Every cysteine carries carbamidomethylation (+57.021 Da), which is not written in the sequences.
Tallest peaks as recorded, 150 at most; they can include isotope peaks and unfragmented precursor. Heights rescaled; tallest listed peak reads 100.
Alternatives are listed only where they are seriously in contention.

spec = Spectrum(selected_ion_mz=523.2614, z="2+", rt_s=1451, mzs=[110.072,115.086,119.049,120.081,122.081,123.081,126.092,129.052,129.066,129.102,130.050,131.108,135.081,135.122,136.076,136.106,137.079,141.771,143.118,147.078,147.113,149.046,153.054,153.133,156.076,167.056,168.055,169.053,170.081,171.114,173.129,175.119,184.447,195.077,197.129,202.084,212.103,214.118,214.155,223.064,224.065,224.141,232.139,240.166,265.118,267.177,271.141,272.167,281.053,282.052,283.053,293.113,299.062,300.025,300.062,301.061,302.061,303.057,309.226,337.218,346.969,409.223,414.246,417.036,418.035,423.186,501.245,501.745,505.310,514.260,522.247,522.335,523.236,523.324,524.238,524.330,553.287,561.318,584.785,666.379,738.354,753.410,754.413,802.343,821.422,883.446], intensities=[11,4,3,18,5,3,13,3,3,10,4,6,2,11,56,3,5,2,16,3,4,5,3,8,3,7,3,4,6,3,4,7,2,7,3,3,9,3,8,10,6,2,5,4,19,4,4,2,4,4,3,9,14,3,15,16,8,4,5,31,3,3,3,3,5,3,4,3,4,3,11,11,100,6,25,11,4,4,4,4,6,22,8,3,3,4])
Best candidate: YESLTDPSK(+6) [high, 99%]
PTMs: a heavy SILAC label on K9; Molecular formula: C39[13C]6H70N10O18; Calculated mass: 1044.5071 Da; Mass error: +1.1 ppm; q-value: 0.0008; Observed mass: 1044.508 Da; Residues whose order the peaks leave open: Y1-E2, T5-D6
Explained peaks: 135.122 [y1-H2O], 136.076 [imm Y], 136.106 [y1-NH3], 137.079 [imm Y isotope], 153.133 [y1], 240.166 [y2], 265.118 [a2], 293.113 [b2], 337.218 [y3], 514.260 [precursor-H2O²⁺], 553.287 [y5], 666.379 [y6], 753.410 [y7], 754.413 [y7 isotope]

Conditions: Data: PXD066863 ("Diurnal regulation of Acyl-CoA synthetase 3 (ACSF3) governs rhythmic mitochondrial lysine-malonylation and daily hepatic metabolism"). The specimen is from Mus musculus. Sample conditions: material: liver; genotype: Acsf3 knockdown (sh-Acsf3); time: 21 hour; extract: anti-malonyl-lysine antibody enrichment; spike-in: heavy SILAC liver reference mix. Protease: trypsin. These are HCD spectra acquired on Orbitrap Exploris 480.